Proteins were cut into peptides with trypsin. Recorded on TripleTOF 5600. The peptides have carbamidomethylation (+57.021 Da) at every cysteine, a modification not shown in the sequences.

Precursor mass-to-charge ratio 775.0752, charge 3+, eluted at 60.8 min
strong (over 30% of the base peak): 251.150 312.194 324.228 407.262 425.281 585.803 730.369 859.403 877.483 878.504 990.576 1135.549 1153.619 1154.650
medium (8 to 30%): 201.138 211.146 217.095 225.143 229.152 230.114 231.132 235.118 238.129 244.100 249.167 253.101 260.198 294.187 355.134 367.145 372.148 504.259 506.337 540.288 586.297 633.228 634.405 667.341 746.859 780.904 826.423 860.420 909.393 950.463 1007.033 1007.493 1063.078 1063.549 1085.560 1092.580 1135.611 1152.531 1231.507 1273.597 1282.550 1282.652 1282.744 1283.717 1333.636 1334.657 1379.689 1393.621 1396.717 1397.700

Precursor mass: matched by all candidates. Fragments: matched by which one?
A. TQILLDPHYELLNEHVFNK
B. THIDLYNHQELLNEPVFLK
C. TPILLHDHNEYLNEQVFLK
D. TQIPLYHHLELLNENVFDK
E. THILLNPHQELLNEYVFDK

C

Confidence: 99%
Explained peaks: y7 877.483, y9 1153.619, y3 407.262, b3 312.194, b10++ 585.803, y8 990.576, internal PIL 324.228, internal LH 251.150, b4 425.281, y17++ 1063.078, y11 1396.717, y2 260.198, y4 506.337, b11++ 667.341, y5 634.405, b3-H2O 294.187, internal PI 211.146, y10 1282.652, y9-H2O 1135.611, b16-NH3++ 950.463, b13++ 780.904, b11 1333.636, y11-NH3 1379.689